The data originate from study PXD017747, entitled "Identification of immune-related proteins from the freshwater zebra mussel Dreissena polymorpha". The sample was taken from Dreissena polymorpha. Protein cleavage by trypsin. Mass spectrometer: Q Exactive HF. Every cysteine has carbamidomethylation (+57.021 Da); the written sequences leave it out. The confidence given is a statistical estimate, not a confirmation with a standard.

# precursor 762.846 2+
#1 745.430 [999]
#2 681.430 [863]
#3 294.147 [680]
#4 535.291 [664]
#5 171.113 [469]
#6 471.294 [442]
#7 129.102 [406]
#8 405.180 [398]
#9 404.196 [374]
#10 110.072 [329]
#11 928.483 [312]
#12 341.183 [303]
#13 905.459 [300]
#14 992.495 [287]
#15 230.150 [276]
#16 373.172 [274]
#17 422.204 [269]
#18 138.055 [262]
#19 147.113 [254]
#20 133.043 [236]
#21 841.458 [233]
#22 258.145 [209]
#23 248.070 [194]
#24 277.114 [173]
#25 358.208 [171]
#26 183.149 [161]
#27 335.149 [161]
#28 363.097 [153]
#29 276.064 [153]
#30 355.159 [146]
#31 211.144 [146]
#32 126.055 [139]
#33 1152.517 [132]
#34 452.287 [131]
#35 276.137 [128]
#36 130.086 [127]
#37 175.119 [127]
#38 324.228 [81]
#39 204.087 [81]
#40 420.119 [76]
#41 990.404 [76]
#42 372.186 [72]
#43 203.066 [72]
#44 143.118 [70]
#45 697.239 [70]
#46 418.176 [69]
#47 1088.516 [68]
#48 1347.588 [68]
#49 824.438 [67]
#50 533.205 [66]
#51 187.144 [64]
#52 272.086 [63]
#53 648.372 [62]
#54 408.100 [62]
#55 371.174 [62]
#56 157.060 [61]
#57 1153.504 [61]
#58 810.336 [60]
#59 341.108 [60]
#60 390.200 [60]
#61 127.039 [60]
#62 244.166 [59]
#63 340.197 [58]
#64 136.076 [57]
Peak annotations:
* 147.113 = y(1)+ +K
* 294.147 = y(2)+ +M(ox)
* 422.204 = y(3)+ +Q
* 535.291 = y(4)+ +L
* 648.372 = y(5)+ +I
* 745.430 = y(6)+ +P
* 905.459 = y(7)+ +C
* 992.495 = y(8)+ +S
* 1152.517 = y(9)+ +C
* 171.113 = b(2)+ +LG
* 258.145 = b(3)+ +S
* 373.172 = b(4)+ +D
* 533.205 = b(5)+ +C
* 990.404 = b(9)+
* 129.102 = y(1)-H2O+
* 130.086 = y(1)-NH3+
* 276.137 = y(2)-H2O+
* 358.208 = y(3)-CH4SO+
* 404.196 = y(3)-H2O+
* 405.180 = y(3)-NH3+
* 471.294 = y(4)-CH4SO+
* 681.430 = y(6)-CH4SO+
* 841.458 = y(7)-CH4SO+
* 1088.516 = y(9)-CH4SO+
* 355.159 = b(4)-H2O+
* 143.118 = a(2)+
* 230.150 = a(3)+
* 183.149 = PI-CO internal
* 203.066 = SD internal
* 211.144 = PI internal
* 248.070 = CS internal
* 276.064 = DC internal
* 324.228 = PIL internal
* 363.097 = SDC internal
* 371.174 = CPI internal
* 408.100 = CSC internal
* 420.119 = GSDC internal
* 452.287 = PILQ internal
* 133.043 = Imm-C(cam)
Match: LGSDCSCPILQM(ox)K 0.99
Theoretical neutral mass: 1523.6782 Da
Bond coverage: 11 of 12
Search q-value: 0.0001
Residues the ladder does not order: L1-G2